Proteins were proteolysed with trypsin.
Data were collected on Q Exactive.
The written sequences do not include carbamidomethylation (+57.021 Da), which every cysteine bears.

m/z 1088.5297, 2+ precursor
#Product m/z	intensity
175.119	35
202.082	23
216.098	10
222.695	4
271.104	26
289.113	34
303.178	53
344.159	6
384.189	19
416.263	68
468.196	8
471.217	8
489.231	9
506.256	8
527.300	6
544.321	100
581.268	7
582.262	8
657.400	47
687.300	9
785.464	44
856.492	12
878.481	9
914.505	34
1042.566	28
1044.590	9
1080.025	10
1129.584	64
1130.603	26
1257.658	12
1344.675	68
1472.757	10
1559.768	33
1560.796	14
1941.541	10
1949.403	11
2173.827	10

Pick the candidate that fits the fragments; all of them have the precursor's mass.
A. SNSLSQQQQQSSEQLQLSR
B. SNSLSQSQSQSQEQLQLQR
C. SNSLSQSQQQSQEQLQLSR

The answer is B.

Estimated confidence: 0.99
Annotation: 175.119 (y1), 303.178 (y2), 416.263 (y3), 544.321 (y4), 657.400 (y5), 785.464 (y6), 914.505 (y7), 1042.566 (y8), 1129.584 (y9), 1257.658 (y10), 1344.675 (y11), 1472.757 (y12), 1559.768 (y13), 202.082 (b2), 289.113 (b3), 489.231 (b5), 527.300 (y4-NH3), 271.104 (b3-H2O), 384.189 (b4-H2O), 471.217 (b5-H2O), 687.300 (b7-NH3), 1080.025 (precursor-NH3²⁺), 216.098 (int. SQ), 344.159 (int. QSQ)